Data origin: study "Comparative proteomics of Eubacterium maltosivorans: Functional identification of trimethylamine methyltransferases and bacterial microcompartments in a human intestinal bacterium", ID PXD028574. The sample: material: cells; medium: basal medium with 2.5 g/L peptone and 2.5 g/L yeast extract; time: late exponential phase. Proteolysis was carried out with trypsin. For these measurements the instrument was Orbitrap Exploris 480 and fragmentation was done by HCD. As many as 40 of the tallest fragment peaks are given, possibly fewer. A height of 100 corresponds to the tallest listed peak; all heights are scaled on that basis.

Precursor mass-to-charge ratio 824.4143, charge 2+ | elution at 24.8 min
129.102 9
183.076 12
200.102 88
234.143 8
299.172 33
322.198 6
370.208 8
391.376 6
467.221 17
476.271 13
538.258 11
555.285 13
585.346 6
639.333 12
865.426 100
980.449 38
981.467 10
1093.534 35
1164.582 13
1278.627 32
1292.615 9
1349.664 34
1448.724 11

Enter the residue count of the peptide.
The peptide is 15 residues long.

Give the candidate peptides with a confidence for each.
AQVANALDPEYLESK
Conf.: 99%

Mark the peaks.
mz,ion
865.426,y_7
200.102,b_2
980.449,y_8
1093.534,y_9
1349.664,y_12
299.172,b_3
1278.627,y_11
467.221,b_5-NH3
1164.582,y_10
555.285,b_6
476.271,y_4
639.333,y_5
183.076,b_2-NH3
1448.724,y_13
538.258,b_6-NH3
129.102,y_1-H2O
234.143,y_2
370.208,b_4

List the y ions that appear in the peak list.
y2, y4, y5, y7, y8, y9, y10, y11, y12 and y13.

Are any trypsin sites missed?
None present.

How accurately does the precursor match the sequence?
m/z calculated: 824.4149. Resulting error: -0.7 ppm.

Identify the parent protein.
Phosphomethylpyrimidine synthase (CPZ25_011280, A0A4V1GM33), residues 383 to 397.